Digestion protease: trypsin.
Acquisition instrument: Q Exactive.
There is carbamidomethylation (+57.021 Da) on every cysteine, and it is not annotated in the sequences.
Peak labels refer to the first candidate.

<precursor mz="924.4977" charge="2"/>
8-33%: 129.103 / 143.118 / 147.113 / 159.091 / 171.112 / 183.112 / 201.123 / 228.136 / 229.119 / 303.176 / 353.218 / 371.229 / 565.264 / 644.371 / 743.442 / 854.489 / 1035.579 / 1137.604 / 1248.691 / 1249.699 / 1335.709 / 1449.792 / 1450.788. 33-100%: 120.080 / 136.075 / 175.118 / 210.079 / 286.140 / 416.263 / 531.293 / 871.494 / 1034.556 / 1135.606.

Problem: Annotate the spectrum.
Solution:
* 175.12 = y1+ +R
* 303.18 = y2+ +Q
* 416.26 = y3+ +I
* 531.29 = y4+ +D
* 644.37 = y5+ +L
* 743.44 = y6+ +V
* 871.49 = y7+ +Q
* 1034.56 = y8+ +Y
* 1135.61 = y9+ +T
* 1248.69 = y10+ +L
* 1335.71 = y11+ +S
* 1449.79 = y12+ +N
* 229.12 = b2+ +LD
* 286.14 = b3+ +G
* 854.49 = y7-NH3+
* 201.12 = a2+
* 143.12 = internal-GL-CO
* 171.11 = internal-GL
* 228.14 = internal-LN
* 136.08 = imm Y
* 1249.70 = y10+ isotope
* 1450.79 = y12+ isotope

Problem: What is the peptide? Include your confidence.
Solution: LDGLNSLTYQVLDIQR, 0.99

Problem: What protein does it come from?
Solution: N-acetylglucosamine galactosyltransferase (beta1-4GT, Q9WVK1), residues 131 to 146; number of other genes with the same peptide: 1.